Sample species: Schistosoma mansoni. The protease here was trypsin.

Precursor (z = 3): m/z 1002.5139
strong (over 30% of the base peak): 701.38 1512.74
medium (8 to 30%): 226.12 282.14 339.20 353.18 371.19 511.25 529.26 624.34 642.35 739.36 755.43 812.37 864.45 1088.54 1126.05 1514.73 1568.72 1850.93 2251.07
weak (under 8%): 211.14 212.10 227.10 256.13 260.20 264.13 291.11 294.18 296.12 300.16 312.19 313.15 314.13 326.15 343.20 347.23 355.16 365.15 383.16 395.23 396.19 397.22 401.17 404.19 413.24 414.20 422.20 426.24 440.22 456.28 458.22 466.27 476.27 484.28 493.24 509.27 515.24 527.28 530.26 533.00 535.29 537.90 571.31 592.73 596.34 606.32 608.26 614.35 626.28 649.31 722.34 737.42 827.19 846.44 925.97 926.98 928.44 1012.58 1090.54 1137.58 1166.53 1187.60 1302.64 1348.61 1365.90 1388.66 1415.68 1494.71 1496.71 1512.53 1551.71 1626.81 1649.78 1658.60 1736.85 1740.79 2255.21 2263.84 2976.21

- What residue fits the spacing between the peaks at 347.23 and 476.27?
  Subtraction gives 129.04, which matches the residue mass of glutamate (E) (129.04).

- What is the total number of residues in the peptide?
  The peptide is 28 residues long.

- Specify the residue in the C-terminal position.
  Lysine, written K.

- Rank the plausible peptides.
  IPTTASALPESSPQLPNNVSHYPQESLK
Est. probability: 99%
Lower-ranked matches: none

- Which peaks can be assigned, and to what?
  211.14 -> b2 | 212.10 -> int(PN) | 226.12 -> int(PQ) | 227.10 -> int(PE) | 260.20 -> y2 | 282.14 -> int(PTT-H2O) | 294.18 -> b3-H2O | 296.12 -> int(PES-H2O) | 300.16 -> int(PTT) | 312.19 -> b3 | 313.15 -> int(SPQ) | 314.13 -> int(PES) | 326.15 -> int(PNN) | 339.20 -> int(PQL) | 343.20 -> int(ASAL) | 347.23 -> y3 | 355.16 -> int(PQE) | 371.19 -> int(PTTA) | 395.23 -> b4-H2O | 401.17 -> int(PESS) | 413.24 -> b4 | 426.24 -> int(SPQL) | 456.28 -> a5 | 458.22 -> int(QESL) | 466.27 -> b5-H2O | 476.27 -> y4 | 484.28 -> b5 | 529.26 -> int(PTTASA) | 571.31 -> b6 | 614.35 -> a7 | 624.34 -> b7-H2O | 626.28 -> int(PESSPQ) | 642.35 -> b7 | 701.38 -> y6 | 737.42 -> b8-H2O | 755.43 -> b8 | 846.44 -> y7-H2O | 864.45 -> y7 | 925.97 -> y16 2+ | 1088.54 -> y9 | 1126.05 -> y20 2+ | 1137.58 -> b12-H2O | 1187.60 -> y10 | 1415.68 -> y12 | 1494.71 -> y13-H2O | 1512.74 -> y13 | 1736.85 -> y15-NH3 | 1850.93 -> y16 | 2251.07 -> y20

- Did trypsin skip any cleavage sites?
  No.

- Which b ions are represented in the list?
  b2, b3, b4, b5, b6, b7 and b8.

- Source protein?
  Putative golgi reassembly stacking protein 2 (Grasp2) (A0A3Q0KSK0), residues 202 to 229.